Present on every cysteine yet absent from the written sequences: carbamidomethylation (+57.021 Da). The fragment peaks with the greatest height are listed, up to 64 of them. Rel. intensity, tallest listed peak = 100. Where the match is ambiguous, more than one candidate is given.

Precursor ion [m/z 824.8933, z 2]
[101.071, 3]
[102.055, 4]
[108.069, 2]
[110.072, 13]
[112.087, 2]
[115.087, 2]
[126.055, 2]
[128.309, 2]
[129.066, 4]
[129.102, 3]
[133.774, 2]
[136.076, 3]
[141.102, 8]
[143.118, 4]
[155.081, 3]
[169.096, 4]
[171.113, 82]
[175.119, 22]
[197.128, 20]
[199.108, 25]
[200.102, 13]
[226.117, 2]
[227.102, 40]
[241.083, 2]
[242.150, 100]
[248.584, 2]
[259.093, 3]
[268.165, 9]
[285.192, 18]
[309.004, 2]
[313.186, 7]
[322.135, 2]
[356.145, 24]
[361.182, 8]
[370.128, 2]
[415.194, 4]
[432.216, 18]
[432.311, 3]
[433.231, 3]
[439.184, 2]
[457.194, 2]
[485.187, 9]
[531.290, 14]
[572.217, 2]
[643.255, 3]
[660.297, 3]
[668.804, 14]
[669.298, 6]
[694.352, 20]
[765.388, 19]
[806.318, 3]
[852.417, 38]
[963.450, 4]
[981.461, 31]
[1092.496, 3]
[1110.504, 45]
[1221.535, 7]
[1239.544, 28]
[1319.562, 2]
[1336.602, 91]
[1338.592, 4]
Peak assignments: {"y1": 175.119, "y3": 361.182, "y4": 432.216, "y5": 531.290, "y6": 694.352, "y7": 765.388, "y8": 852.417, "y9": 981.461, "y10": 1110.504, "y11": 1239.544, "y12": 1336.602, "y12++": 668.804, "b2": 171.113, "b3": 242.150, "b4": 313.186, "y4-NH3": 415.194, "y9-H2O": 963.450, "y10-H2O": 1092.496, "y11-H2O": 1221.535, "y12-NH3": 1319.562, "a2": 143.118, "a4": 285.192, "int GA-CO": 101.071, "int GA": 129.066, "int AP-CO": 141.102, "int AP": 169.096, "int PE-CO": 199.108, "int GAA": 200.102, "int PE": 227.102, "int EE-H2O": 241.083, "int EE": 259.093, "int PEE": 356.145, "int PEEE": 485.187, "int PEEES": 572.217, "int PEEESA": 643.255, "E immonium": 102.055, "R-NH3 immonium": 112.087, "Y immonium": 136.076}
Possible sequences:
1) LGAAPEEESAYVAGER 0.99
Modifications: none
Formula: C70H109N19O27
Precursor error: -1.2 ppm
Organism: Mus musculus
Stretches of unproven order: L1-G2, G14-E15

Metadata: Sample: Mus musculus. The study asks which hippocampal proteins change during kainate-induced epileptogenesis in mice, and how two putative antiepileptogenic drugs (PSD95BP and the iNOS inhibitor 1400W) modify these changes. Mice received kainic acid or water (control), then PSD95BP, 1400W or vehicle, with n=4 per group. Hippocampi were collected 7 days after status epilepticus for label-free proteomics. The sample: strain: C57BL/6J; material: hippocampus; time: 7 days after status epilepticus induction. Protein digestion was performed with trypsin. MS instrument: Q Exactive.